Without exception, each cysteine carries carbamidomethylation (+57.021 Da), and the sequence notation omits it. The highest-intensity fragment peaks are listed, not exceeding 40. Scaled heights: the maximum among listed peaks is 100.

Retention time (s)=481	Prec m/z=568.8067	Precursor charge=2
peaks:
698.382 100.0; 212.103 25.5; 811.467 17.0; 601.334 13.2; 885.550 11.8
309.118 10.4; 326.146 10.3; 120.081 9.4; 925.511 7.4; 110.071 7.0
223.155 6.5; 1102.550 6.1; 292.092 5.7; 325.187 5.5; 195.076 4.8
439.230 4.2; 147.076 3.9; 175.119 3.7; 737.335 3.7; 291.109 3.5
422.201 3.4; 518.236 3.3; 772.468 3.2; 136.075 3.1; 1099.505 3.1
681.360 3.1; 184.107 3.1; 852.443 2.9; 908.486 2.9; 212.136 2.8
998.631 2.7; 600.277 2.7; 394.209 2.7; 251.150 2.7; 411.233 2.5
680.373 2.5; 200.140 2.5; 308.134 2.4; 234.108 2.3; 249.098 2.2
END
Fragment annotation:
- 175.119: y1 +R
- 601.334: y5
- 698.382: y6 +P
- 811.467: y7 +L
- 925.511: y8 +N
- 212.103: b2 +NP
- 326.146: b3 +N
- 439.230: b4 +L
- 680.373: y6-18
- 681.360: y6-17
- 908.486: y8-17
- 195.076: b2-17
- 308.134: b3-18
- 309.118: b3-17
- 422.201: b4-17
- 184.107: a2
- 411.233: a4
- 325.187: int. PNL
First choice: NPNLPPLSER (prob. 0.99)
Calculated monoisotopic mass: 1135.5986 Da
Error: +0.2 ppm
Measured neutral mass: 1135.599 Da
Stretches of unproven order: N1-P2, P6-E9

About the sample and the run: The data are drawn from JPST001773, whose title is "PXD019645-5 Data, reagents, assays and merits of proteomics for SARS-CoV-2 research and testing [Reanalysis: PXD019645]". The digestion used trypsin. What were the spectra measured on? Orbitrap Fusion Lumos.